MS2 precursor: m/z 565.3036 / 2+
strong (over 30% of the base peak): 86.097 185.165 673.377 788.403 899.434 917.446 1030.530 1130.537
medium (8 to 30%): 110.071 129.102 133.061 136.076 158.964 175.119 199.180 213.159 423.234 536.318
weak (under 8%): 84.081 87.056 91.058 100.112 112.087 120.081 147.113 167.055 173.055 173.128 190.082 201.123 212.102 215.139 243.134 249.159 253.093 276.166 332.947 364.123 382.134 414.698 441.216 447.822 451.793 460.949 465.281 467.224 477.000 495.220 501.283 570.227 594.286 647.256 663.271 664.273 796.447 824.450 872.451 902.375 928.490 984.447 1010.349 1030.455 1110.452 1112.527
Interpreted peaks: 86.097 is imm(L/I), 110.071 is imm(H), 112.087 is imm(R-17), 120.081 is imm(F), 175.119 is y1, 185.165 is a2, 213.159 is b2, 215.139 is internal IE-28, 243.134 is internal IE, 253.093 is internal DH, 276.166 is y2, 364.123 is internal EDH-18, 382.134 is internal EDH, 423.234 is y3, 495.220 is internal IEDH, 536.318 is y4, 594.286 is b5, 673.377 is y5, 788.403 is y6, 899.434 is y7-18, 917.446 is y7, 1030.530 is y8
Peptide candidates: {"VIEDHLFTR": "99%"}
Mods: none
Chemical formula: C51H80N14O15
Error: -0.1 ppm
Backbone bonds with an ion: 8 of 8
Organism: Candidatus Nitrosocaldus

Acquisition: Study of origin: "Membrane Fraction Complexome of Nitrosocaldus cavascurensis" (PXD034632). Sample: Candidatus Nitrosocaldus cavascurensis. Experimental condition: material: cell membrane fraction; medium: freshwater medium with 1 mM ammonium chloride and 1 mM pyruvate; setting: bioreactor batch culture at 68 °C, pH 7.0; extract: n-dodecyl-beta-D-maltoside solubilized membrane proteins, blue-native PAGE gel bands. Digestion: trypsin. Analysis was carried out on Q Exactive HF. Peaks come from MaxQuant's processed lists, in which most multiply charged fragments are given as 1+.